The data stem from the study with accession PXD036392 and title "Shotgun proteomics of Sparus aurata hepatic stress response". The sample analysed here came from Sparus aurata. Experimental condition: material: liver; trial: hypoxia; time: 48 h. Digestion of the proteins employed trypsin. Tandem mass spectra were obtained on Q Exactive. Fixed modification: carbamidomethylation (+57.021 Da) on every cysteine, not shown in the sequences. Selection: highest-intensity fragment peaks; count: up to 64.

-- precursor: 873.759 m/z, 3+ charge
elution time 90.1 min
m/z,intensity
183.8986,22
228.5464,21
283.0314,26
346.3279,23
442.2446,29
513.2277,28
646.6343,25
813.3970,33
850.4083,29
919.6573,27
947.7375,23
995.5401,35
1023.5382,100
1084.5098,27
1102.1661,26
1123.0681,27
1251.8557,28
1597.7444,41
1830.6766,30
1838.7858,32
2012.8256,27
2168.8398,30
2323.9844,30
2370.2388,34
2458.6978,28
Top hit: NNRPTMVPIPDSNVSFGQATQMSK - 60%
Measured neutral mass: 2618.255 Da
Annotation: 850.4083 is y8, 1084.5098 is y10, 813.3970 is b7, 1023.5382 is b9, 995.5401 is a9, 513.2277 is int. PDSNV